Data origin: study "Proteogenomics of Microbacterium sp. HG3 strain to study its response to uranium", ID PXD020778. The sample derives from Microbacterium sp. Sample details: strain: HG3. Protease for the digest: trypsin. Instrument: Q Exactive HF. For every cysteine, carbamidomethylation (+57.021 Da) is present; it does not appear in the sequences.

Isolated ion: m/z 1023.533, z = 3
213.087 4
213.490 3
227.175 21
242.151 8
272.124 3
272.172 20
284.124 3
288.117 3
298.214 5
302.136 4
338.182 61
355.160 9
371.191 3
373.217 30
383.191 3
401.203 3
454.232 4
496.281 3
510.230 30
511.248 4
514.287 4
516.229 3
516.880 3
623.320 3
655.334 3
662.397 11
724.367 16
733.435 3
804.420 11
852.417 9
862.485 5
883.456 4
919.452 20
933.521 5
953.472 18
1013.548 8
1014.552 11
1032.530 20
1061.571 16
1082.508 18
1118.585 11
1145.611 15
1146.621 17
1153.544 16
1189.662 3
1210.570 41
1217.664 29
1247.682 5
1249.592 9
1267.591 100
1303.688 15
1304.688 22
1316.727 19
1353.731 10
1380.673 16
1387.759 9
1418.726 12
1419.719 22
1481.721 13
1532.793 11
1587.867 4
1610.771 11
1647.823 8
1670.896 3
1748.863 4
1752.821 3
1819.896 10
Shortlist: {"LQLAHVAEAQGVVAAETIGGAETQTLGDYR": 0.90}
Formula: C132H214N38O46
Intensity explained: 59%
Bonds covered: 23 of 29
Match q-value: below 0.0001
Protein match: Dihydrolipoyl dehydrogenase (lpdA, A0ACD4B9U1)
Position in protein: 315-344
Order not shown by the fragments: L1-Q2, L3-V6, G27-D28, Y29-R30
Interpreted peaks: 338.182 is y2, 510.230 is y4, 623.320 is y5, 724.367 is y6, 852.417 is y7, 953.472 is y8, 1082.508 is y9, 1153.544 is y10, 1210.570 is y11, 1267.591 is y12, 1380.673 is y13, 1481.721 is y14, 1610.771 is y15, 1752.821 is y17, 242.151 is b2, 662.397 is b6, 733.435 is b7, 862.485 is b8, 933.521 is b9, 1061.571 is b10, 1118.585 is b11, 1217.664 is b12, 1316.727 is b13, 1387.759 is b14, 1587.867 is b16, 1249.592 is y12-H2O, 1670.896 is b17-H2O, 1189.662 is a12, 272.124 is int. AEA, 284.124 is int. AET-H2O, 302.136 is int. AET, 371.191 is int. VAEA, 401.203 is int. ETIG